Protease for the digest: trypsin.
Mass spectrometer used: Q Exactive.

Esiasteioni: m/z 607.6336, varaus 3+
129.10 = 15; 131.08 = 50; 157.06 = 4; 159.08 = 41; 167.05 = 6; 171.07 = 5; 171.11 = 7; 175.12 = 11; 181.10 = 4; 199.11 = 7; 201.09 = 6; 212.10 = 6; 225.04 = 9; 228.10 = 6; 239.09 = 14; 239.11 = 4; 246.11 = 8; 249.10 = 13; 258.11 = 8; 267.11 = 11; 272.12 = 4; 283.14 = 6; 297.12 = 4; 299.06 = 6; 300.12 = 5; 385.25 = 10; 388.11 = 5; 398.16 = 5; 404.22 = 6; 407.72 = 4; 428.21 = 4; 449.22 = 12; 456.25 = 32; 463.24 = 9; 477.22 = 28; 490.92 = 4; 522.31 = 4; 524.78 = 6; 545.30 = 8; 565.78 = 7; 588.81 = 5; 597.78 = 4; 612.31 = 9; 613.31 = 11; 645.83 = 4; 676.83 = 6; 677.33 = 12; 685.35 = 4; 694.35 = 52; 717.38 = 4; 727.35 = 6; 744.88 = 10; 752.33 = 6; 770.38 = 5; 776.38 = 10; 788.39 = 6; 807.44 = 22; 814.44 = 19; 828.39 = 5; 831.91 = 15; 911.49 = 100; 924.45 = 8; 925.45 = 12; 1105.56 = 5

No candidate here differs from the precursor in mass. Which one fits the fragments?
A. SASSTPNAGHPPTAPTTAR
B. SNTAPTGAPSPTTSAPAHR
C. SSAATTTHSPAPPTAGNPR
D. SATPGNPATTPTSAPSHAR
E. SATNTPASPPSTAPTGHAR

A.

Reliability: very strong, 99%
Explained peaks:
y_9	911.49
y_14^2	694.35
a_2	131.08
b_2	159.08
y_9^2	456.25
int(PNAGH)	477.22
y_8	814.44
y_17^2	831.91
y_1	175.12
y_15^2	744.88
b_3	246.11
y_5	545.30
int(TP-CO)	171.11
int(TP)	199.11
b_3-H2O	228.10
int(PN)	212.10
y_10^2	524.78
y_16^2	788.39
int(PNA)	283.14
y_11	1105.56
y_12^2	588.81
y_7	717.38
y_13^2	645.83
y_8^2	407.72
y_14-H2O^2	685.35
int(TP-H2O)	181.10